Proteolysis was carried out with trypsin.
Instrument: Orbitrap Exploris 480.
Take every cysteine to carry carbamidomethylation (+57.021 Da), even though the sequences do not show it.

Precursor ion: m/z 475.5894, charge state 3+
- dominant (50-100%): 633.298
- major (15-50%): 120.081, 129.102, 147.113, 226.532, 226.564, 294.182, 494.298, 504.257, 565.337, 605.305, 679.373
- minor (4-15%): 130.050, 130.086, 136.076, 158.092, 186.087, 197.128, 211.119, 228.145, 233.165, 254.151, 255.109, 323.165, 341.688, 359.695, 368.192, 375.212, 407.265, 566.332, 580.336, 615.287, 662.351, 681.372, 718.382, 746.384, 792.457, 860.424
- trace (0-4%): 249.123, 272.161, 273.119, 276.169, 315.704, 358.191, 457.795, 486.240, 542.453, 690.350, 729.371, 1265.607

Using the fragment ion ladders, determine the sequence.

The precursor has m/z 475.5894 and charge 3+, which gives a neutral mass of 1423.746 Da.

y-ion ladder, read starting at the C-terminus, from H2O plus a proton (19.018):
y1 147.113: +128.095 = K
y2 294.182: +147.069 = F
y3 407.265: +113.083 = L/I
y4 494.298: +87.033 = S
y5 565.337: +71.039 = A
y6 679.373: +114.036 = N
y7 792.457: +113.084 = L/I
From the end of the y ladder to the whole peptide (MH+): 632.30 = residues not identified by this step

From a start of one proton (1.007), the b ions read from the N-terminal end:
b2 228.145: +227.138 = perhaps A + R, or L/I + N, or Q + V (order unknown)
b3 375.212: +147.067 = F
b4 504.257: +129.045 = E
b5 633.298: +129.041 = E
b6 746.384: +113.086 = L/I
b7 860.424: +114.040 = N

From these steps alone: [gap 227.138]FEELNASLFK. Leu and Ile weigh the same, so both are written L.

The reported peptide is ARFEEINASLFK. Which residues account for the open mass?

The gap of 227.138 is AR, calculated 227.138.
The whole peptide comes to 1423.746 Da, against 1423.746 measured.

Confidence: high
Interpreted peaks: 120.081 Imm-F, 129.102 y1-18, 130.086 y1-17, 147.113 y1, 158.092 internal NA-28, 186.087 internal NA, 211.119 b2-17, 228.145 b2, 254.151 internal ASL-18, 255.109 internal NAS-18, 272.161 internal ASL, 273.119 internal NAS, 276.169 y2-18, 294.182 y2, 358.191 b3-17, 375.212 b3, 407.265 y3, 486.240 b4-18, 494.298 y4, 504.257 b4, 565.337 y5, 605.305 a5, 615.287 b5-18, 633.298 b5, 662.351 y6-17, 679.373 y6, 746.384 b6, 792.457 y7, 860.424 b7